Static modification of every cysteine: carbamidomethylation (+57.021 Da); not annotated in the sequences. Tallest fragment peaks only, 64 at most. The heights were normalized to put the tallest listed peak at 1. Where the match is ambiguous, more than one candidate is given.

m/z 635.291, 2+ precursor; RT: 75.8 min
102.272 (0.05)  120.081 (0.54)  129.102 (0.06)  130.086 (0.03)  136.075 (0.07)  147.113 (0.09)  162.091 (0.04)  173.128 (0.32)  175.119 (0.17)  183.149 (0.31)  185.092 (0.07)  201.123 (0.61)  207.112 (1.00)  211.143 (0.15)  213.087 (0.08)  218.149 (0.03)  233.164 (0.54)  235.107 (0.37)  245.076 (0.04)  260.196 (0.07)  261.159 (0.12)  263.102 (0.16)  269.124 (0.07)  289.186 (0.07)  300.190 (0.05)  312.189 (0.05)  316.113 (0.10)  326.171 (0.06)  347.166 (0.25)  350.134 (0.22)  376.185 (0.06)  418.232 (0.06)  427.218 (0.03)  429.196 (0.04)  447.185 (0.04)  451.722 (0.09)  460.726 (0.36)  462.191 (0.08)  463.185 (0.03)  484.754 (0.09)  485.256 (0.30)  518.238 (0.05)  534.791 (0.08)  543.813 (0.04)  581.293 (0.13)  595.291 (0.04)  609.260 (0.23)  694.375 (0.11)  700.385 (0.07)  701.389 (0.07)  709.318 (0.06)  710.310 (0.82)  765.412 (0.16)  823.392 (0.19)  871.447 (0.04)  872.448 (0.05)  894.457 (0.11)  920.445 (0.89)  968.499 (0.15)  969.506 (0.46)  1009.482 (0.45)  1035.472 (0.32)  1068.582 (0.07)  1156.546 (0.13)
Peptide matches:
1. SFDPITFDGDR, probability 0.99
Elemental formula: C56H80N14O20
Cleavages seen: 8 of 10
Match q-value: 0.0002
Neutral mass: 1268.567 Da
Marked peaks:
ion	m/z
imm F	120.081
y1+	175.119
int. PI-CO	183.149
int. DP-CO	185.092
a2+	207.112
int. PI	211.143
int. DP	213.087
b2+	235.107
int. FD	263.102
int. PIT	312.189
int. DPI	326.171
y3+	347.166
b3+	350.134
int. DPIT	427.218
b4+	447.185
y8-H2O++	451.722
y8++	460.726
y4+	462.191
y9++	518.238
y5+	609.260
y6+	710.310
y7+	823.392
y8+	920.445
y9+	1035.472
Further peaks fit a co-eluting peptide: LFDEALYEAAK [z=2] - y1+ 147.113, y2+ 218.149, b2+ 261.159, y3+ 289.186, b3+ 376.185, y4+ 418.232, y5+ 581.293, y6+ 694.375, y7+ 765.412, y8+ 894.457, y9+ 1009.482, y10+ 1156.546

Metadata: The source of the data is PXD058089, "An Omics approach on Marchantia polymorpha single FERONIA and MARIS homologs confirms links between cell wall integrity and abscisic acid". Species of origin: Marchantia polymorpha. The sample: run type: fraction series; material: thallus with rhizoids; pooled conditions: Tak-1, Tak-2, Mpfer-1, Mpmri-1; extract: strong cation exchange fractionation; fraction: SCX fraction 5. Protein digestion was performed with trypsin. Instrument and fragmentation method: Q Exactive Plus, HCD.